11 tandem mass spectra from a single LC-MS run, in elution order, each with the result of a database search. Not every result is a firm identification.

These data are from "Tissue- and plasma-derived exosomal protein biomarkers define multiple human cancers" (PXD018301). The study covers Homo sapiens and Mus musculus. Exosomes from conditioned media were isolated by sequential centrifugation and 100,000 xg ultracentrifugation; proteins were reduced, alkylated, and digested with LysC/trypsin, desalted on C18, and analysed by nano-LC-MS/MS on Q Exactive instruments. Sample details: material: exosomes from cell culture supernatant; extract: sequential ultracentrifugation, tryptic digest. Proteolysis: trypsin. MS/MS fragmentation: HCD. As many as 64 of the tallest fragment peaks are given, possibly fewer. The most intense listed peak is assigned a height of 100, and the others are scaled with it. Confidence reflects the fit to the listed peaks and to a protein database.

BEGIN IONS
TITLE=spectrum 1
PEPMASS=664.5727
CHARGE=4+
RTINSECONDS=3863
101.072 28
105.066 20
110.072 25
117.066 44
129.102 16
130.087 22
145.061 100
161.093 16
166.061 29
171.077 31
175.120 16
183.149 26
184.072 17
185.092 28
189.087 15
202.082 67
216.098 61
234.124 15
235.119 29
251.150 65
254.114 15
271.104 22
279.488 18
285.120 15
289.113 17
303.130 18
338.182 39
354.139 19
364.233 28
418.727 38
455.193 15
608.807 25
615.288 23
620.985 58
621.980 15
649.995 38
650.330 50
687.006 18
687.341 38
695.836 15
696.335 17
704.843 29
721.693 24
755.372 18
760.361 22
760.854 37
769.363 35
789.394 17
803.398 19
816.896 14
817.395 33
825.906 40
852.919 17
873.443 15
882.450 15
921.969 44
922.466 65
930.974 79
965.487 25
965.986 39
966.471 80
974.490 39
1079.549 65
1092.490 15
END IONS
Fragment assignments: 175.120 [y(1) +R], 338.182 [y(2) +Y], 418.727 [y(6)++], 279.488 [y(6)+++], 704.843 [y(11)++], 769.363 [y(12)++ +E], 825.906 [y(13)++ +L], 882.450 [y(14)++ +L], 930.974 [y(15)++ +P], 620.985 [y(15)+++], 974.490 [y(16)++ +S], 649.995 [y(16)+++], 721.693 [y(18)+++ +SQ], 755.372 [y(19)+++ +T], 145.061 [b(2) +SG], 202.082 [b(3) +G], 289.113 [b(4) +S], 695.836 [y(11)-H2O++], 696.335 [y(11)-NH3++], 760.361 [y(12)-H2O++], 760.854 [y(12)-NH3++], 816.896 [y(13)-H2O++], 817.395 [y(13)-NH3++], 873.443 [y(14)-H2O++], 921.969 [y(15)-H2O++], 922.466 [y(15)-NH3++], 965.487 [y(16)-H2O++], 184.072 [b(3)-H2O], 271.104 [b(4)-H2O], 117.066 [a(2)], 161.093 [internal ST-CO], 171.077 [internal ST-H2O], 185.092 [internal SP], 189.087 [internal ST], 216.098 [internal SQ], 285.120 [internal SQS-H2O], 303.130 [internal SQS], 101.072 [immonium Q], 650.330 [y(16)+++ M+1], 965.986 [y(16)-H2O++ M+1]
Best match: SGGSTTSQSPLLETC(+57.02)VPDRGREYR at M+2, very strong

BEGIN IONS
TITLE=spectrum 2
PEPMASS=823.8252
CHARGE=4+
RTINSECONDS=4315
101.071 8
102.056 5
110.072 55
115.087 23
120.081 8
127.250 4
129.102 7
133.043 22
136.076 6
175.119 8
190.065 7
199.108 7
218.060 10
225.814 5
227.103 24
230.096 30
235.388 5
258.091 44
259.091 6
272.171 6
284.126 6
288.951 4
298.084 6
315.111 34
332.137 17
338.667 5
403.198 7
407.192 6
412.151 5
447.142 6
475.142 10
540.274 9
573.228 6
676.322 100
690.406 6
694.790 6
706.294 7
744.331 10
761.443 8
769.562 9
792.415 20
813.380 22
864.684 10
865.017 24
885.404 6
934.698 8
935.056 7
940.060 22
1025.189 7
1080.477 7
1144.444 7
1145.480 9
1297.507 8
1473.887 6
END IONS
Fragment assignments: 175.119 [y(1) +R], 272.171 [y(2) +P], 676.322 [y(5) +PC(+57.02)F], 338.667 [y(5)++], 813.380 [y(6) +H], 407.192 [y(6)++], 706.294 [y(17)+++], 1144.444 [y(19)++ +NG], 865.017 [y(22)+++ +FTG], 940.060 [y(25)+++ +PAG], 769.562 [y(27)++++ +PC(+57.02)], 218.060 [b(2) +C(+57.02)G], 315.111 [b(3) +P], 475.142 [b(4) +C(+57.02)], 133.043 [a(1)], 190.065 [a(2)], 230.096 [internal PC(+57.02)-CO], 258.091 [internal PC(+57.02)], 102.056 [immonium E], 110.072 [immonium H], 120.081 [immonium F]
Best match: C(+57.02)GPC(+57.02)PAGFTGNGSH(+15.99)C(+57.02)TDVNEC(+57.02)NAHPC(+57.02)FPR, very weak / C(+57.02)GPC(+57.02)P(+15.99)AGFTGNGSHC(+57.02)TDVNEC(+57.02)NAHPC(+57.02)FPR, very weak
The site of the modification is ambiguous.

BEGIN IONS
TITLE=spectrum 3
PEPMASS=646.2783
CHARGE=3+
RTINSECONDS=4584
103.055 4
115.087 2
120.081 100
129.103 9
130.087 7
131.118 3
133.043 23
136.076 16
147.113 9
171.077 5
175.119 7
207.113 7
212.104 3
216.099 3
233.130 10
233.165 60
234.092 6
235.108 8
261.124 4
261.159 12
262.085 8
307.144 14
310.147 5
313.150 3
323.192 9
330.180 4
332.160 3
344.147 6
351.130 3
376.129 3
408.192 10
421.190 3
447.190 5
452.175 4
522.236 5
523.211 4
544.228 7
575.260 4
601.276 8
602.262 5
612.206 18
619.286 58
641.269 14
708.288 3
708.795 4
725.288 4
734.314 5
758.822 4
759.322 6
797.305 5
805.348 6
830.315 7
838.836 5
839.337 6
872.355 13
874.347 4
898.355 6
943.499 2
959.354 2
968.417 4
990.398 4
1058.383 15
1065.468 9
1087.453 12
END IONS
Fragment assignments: 147.113 [y(1) +K], 307.144 [y(2) +C(+57.02)], 408.192 [y(3) +T], 619.286 [y(5) +PN], 310.147 [y(5)++], 734.314 [y(6) +D], 805.348 [y(7) +A], 968.417 [y(8) +Y], 1065.468 [y(9) +P], 758.822 [y(14)++], 838.836 [y(15)++ +C(+57.02)], 261.159 [b(2) +FL], 421.190 [b(3) +C(+57.02)], 522.236 [b(4) +T], 872.355 [b(8)], 129.103 [y(1)-H2O], 130.087 [y(1)-NH3], 601.276 [y(5)-H2O], 602.262 [y(5)-NH3], 233.165 [a(2)], 207.113 [internal YA-CO], 212.104 [internal PN], 216.099 [internal NT], 233.130 [internal PY-CO], 234.092 [internal C(+57.02)T-CO], 235.108 [internal YA], 261.124 [internal PY], 262.085 [internal C(+57.02)T], 313.150 [internal PNT], 332.160 [internal PYA], 351.130 [internal GGVD(+21.98)], 376.129 [internal NTC(+57.02)], 447.190 [internal PYAD], 120.081 [immonium F], 133.043 [immonium C(cam)], 136.076 [immonium Y], 759.322 [y(14)++ M+1], 839.337 [y(15)++ M+1]
Best match: FLC(+57.02)TGGVDPYADPNTC(+57.02)K plus a sodium ion in place of a proton (+21.982 Da), site not determined, strong

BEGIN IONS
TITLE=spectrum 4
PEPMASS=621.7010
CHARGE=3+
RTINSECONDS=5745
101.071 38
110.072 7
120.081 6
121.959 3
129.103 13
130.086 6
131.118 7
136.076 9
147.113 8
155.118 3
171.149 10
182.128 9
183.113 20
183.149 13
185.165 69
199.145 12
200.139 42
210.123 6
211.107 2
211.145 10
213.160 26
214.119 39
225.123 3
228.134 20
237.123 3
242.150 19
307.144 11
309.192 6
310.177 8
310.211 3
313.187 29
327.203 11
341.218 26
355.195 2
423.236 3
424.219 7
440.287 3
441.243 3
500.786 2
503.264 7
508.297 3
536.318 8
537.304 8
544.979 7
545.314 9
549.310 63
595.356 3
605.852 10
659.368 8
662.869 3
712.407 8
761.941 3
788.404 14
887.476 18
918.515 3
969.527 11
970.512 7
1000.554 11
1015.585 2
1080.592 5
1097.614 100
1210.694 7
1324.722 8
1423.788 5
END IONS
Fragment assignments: 147.113 [y(1) +K], 307.144 [y(2) +C(+57.02)], 503.264 [y(4) +PV], 659.368 [y(5) +R], 788.404 [y(6) +E], 887.476 [y(7) +V], 1000.554 [y(8) +I], 500.786 [y(8)++], 1097.614 [y(9) +P], 549.310 [y(9)++], 1210.694 [y(10) +L], 605.852 [y(10)++], 662.869 [y(11)++ +N], 712.407 [y(12)++ +V], 761.941 [y(13)++ +V], 508.297 [y(13)+++], 213.160 [b(2) +VL], 341.218 [b(3) +Q], 440.287 [b(4) +V], 129.103 [y(1)-H2O], 130.086 [y(1)-NH3], 1080.592 [y(9)-NH3], 185.165 [a(2)], 171.149 [internal VV-CO], 183.149 [internal LP-CO], 199.145 [internal VV], 200.139 [internal QV-CO], 211.145 [internal LP], 214.119 [internal VN], 228.134 [internal QV], 242.150 [internal LQ], 310.211 [internal PIV], 313.187 [internal VVN], 327.203 [internal QVV], 441.243 [internal QVVN], 595.356 [internal PIVER], 101.071 [immonium Q]
Best match: VLQVVNLPIVERPVC(+57.02)K, weak / VLQVVNLPLVERPVC(+57.02)K, weak
The I/L forms fit the peaks equally well.

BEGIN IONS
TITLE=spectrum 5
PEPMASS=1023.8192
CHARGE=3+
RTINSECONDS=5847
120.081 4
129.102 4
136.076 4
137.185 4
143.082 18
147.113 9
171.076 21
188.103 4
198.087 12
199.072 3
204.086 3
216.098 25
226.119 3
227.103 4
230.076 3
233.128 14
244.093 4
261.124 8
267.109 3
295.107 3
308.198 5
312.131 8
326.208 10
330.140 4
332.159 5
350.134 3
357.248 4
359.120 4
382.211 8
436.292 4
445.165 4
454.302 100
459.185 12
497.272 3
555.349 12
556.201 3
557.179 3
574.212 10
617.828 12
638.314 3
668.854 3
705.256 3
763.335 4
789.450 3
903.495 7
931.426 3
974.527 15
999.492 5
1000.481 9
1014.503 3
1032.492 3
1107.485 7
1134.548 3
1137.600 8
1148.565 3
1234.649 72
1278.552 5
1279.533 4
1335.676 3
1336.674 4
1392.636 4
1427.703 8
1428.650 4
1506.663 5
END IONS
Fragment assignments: 147.113 [y(1) +K], 357.248 [y(3) +PI], 454.302 [y(4) +P], 555.349 [y(5) +T], 789.450 [y(7) +SF], 903.495 [y(8) +N], 974.527 [y(9) +A], 1137.600 [y(10) +Y], 1234.649 [y(11) +P], 617.828 [y(11)++], 1335.676 [y(12) +T], 216.098 [b(2) +(+57.02)-GT], 330.140 [b(3) +N], 459.185 [b(4) +E], 574.212 [b(5) +D], 705.256 [b(6) +M], 1107.485 [b(9) +VFR], 1278.552 [b(11) +GN], 1506.663 [b(13) +ID], 129.102 [y(1)-H2O], 436.292 [y(4)-H2O], 198.087 [b(2)-H2O], 312.131 [b(3)-H2O], 556.201 [b(5)-H2O], 557.179 [b(5)-NH3], 188.103 [a(2)], 230.076 [internal DN], 233.128 [internal PY-CO], 244.093 [internal NE], 261.124 [internal PY], 308.198 [internal PPI], 332.159 [internal PYA], 359.120 [internal NED], 445.165 [internal DNNT], 120.081 [immonium F], 136.076 [immonium Y], 1336.674 [y(12) M+1]
Best match: (+57.02)-GTNEDMVFRGNIDNNTPYANSFTPPIK, moderate

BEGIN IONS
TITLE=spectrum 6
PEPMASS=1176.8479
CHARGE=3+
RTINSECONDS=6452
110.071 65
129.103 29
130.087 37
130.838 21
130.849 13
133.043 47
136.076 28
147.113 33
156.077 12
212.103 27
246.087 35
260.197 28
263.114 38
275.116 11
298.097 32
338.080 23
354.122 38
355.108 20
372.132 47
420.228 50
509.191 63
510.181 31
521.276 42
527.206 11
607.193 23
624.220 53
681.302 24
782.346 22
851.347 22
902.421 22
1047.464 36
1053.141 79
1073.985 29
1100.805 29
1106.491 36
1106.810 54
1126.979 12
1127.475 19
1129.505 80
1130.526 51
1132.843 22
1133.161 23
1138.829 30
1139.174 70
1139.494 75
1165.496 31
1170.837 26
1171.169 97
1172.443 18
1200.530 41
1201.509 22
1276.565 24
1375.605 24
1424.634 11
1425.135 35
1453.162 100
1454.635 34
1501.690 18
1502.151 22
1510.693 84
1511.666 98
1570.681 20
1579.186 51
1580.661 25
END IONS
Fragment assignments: 147.113 [y(1) +K], 260.197 [y(2) +L], 420.228 [y(3) +C(+57.02)], 521.276 [y(4) +T], 681.302 [y(5) +C(+57.02)], 782.346 [y(6) +T], 1129.505 [y(9) +PSY], 1276.565 [y(10) +F], 1073.985 [y(18)++], 1130.526 [y(19)++ +I], 1453.162 [y(25)++], 1510.693 [y(26)++ +N(+0.98)], 1579.186 [y(27)++ +H], 1053.141 [y(27)+++], 1138.829 [y(29)+++ +PC(+57.02)], 212.103 [b(2) +NP], 372.132 [b(3) +C(+57.02)], 509.191 [b(4) +H], 624.220 [b(5) +N(+0.98)], 851.347 [b(8) +GGL], 1126.979 [b(20)++], 1200.530 [b(21)++ +F], 1424.634 [b(25)++], 129.103 [y(1)-H2O], 130.087 [y(1)-NH3], 1501.690 [y(26)-H2O++], 1502.151 [y(26)-NH3++], 1570.681 [y(27)-NH3++], 354.122 [b(3)-H2O], 355.108 [b(3)-NH3], 607.193 [b(5)-NH3], 1170.837 [p-H2O+++], 1171.169 [p-NH3+++], 298.097 [internal C(+57.02)H], 110.071 [immonium H], 133.043 [immonium C(cam)], 136.076 [immonium Y], 1127.475 [b(20)++ M+1], 1139.174 [y(29)+++ M+1], 1425.135 [b(25)++ M+1]
Best match: NPC(+57.02)HN(+0.98)GGLC(+57.02)EEISQEVRGDVFPSYTC(+57.02)TC(+57.02)LK, very strong

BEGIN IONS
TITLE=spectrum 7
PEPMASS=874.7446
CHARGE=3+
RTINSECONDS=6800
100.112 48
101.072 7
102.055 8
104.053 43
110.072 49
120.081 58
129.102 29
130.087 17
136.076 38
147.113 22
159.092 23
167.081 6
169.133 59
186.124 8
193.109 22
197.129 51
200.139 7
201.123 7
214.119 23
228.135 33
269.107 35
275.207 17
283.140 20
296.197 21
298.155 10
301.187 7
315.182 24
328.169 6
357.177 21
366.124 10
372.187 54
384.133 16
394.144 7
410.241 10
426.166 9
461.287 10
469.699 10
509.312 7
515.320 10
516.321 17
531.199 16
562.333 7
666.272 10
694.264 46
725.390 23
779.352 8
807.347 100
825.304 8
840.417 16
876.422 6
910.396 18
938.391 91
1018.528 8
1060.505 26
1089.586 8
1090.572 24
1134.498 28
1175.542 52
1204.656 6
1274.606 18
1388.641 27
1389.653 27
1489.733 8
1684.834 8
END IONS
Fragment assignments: 147.113 [y(1) +K], 275.207 [y(2) +K], 461.287 [y(3) +W], 562.333 [y(4) +T], 725.390 [y(5) +Y], 840.417 [y(6) +D], 1060.505 [y(8) +GY], 1175.542 [y(9) +D], 1274.606 [y(10) +V], 1388.641 [y(11) +N], 129.102 [y(1)-H2O], 130.087 [y(1)-NH3], 328.169 [internal MPV], 426.166 [internal DFY], 104.053 [immonium M], 110.072 [immonium H], 120.081 [immonium F], 136.076 [immonium Y], 159.092 [immonium W], 1389.653 [y(11) M+1]
Best match: HVDFYIMPVMNVDGYDYTWKK at M+1, very strong

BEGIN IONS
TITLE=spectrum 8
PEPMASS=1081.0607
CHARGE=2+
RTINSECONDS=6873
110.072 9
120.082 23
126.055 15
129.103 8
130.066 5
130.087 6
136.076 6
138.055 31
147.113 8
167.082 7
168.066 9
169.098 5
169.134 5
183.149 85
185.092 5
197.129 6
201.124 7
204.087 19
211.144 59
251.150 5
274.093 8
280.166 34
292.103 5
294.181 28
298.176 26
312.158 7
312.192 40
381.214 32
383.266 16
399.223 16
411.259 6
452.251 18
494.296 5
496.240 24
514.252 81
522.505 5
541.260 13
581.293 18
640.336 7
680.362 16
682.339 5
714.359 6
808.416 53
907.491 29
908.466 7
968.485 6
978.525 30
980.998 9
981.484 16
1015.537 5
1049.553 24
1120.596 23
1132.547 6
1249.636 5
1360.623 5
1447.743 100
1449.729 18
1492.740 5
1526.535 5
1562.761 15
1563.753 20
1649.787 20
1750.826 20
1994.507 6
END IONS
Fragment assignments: none made
Best match: no reliable match

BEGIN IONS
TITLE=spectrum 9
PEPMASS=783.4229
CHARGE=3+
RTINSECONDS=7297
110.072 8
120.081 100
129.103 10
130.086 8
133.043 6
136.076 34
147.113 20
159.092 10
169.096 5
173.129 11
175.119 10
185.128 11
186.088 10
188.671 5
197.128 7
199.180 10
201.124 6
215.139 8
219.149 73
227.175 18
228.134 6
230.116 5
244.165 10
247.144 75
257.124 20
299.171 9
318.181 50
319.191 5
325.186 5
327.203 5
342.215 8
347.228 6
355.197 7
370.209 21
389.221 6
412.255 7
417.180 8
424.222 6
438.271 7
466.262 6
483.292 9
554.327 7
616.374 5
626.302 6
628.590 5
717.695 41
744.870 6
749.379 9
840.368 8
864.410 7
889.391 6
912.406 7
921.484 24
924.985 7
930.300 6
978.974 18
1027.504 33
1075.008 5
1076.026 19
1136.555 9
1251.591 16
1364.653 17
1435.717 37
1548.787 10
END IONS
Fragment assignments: 147.113 [y(1) +K], 347.228 [y(3) +TV], 749.379 [y(6) +LC(+57.02)E], 864.410 [y(7) +D], 1136.555 [y(9) +SK(+57.02)], 1251.591 [y(10) +D], 626.302 [y(10)++], 1364.653 [y(11) +I], 1435.717 [y(12) +A], 1548.787 [y(13) +I], 247.144 [b(2) +VF], 318.181 [b(3) +A], 129.103 [y(1)-H2O], 130.086 [y(1)-NH3], 219.149 [a(2)], 173.129 [internal TV-CO], 185.128 [internal AL], 186.088 [internal AN], 199.180 [internal LI-CO], 201.124 [internal TV], 227.175 [internal LI], 228.134 [internal NL], 257.124 [internal AAN], 299.171 [internal ANL], 327.203 [internal ALAA], 370.209 [internal LAAN], 412.255 [internal ANLI], 120.081 [immonium F], 133.043 [immonium C(cam)]
Best match: VFALAANLIAIDSK(+57.02)DLC(+57.02)ETVK, moderate

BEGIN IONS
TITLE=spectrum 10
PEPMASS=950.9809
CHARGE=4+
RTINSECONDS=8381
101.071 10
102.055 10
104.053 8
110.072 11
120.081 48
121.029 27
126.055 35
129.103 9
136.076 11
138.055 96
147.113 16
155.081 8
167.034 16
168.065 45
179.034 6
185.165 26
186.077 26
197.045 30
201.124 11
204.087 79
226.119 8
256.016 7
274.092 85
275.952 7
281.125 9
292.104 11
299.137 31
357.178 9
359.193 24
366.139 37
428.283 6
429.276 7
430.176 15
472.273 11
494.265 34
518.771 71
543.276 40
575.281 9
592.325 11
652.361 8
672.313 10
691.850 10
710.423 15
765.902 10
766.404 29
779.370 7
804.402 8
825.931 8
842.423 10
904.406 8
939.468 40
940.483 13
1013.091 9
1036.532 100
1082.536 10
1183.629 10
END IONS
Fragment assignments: 147.113 [y(1) +K], 359.193 [y(3) +PD], 543.276 [y(5) +PS], 672.313 [y(6) +E], 842.423 [y(8) +GI], 939.468 [y(9) +P], 1036.532 [y(10) +P], 518.771 [y(10)++], 710.423 [b(6)], 592.325 [b(10)++], 765.902 [b(13)++ +FAE], 129.103 [y(1)-H2O], 575.281 [y(11)-H2O++], 185.165 [a(2)], 357.178 [internal VEQ], 430.176 [internal PSNM], 101.071 [immonium Q], 102.055 [immonium E], 104.053 [immonium M], 120.081 [immonium F], 136.076 [immonium Y], 766.404 [b(13)++ M+1]
Best match: LVLNRNPVNYFAEVEQLAFDPSNMPPGIEPSPDK at M+3, strong

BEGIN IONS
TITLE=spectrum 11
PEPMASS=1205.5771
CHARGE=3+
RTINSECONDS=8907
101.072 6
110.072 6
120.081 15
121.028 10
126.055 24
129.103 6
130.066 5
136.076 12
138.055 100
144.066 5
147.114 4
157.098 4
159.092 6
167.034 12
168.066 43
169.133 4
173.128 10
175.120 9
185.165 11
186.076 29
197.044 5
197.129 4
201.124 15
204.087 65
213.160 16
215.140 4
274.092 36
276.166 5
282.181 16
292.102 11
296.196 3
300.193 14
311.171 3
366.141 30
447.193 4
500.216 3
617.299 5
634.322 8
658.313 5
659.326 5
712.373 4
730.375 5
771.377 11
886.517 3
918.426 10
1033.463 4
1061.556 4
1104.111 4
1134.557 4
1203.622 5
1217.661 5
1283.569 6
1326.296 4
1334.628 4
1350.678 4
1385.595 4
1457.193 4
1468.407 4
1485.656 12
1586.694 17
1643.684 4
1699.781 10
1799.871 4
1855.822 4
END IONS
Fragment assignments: 175.120 [y(1) +R], 276.166 [y(2) +T], 634.322 [y(5) +QTE], 771.377 [y(6) +H], 918.426 [y(7) +F], 1033.463 [y(8) +D], 1283.569 [y(10) +SY], 1485.656 [y(12) +TT], 1586.694 [y(13) +T], 1699.781 [y(14) +I], 213.160 [b(2) +VL], 300.193 [b(3) +S], 730.375 [b(7)], 617.299 [y(5)-NH3], 282.181 [b(3)-H2O], 712.373 [b(7)-H2O], 185.165 [a(2)], 447.193 [internal SLMD], 101.072 [immonium Q], 110.072 [immonium H], 120.081 [immonium F], 136.076 [immonium Y], 159.092 [immonium W]
Best match: VLSLMDAVDWQEGEEIVITTTSYDFHQTETR at M+1, strong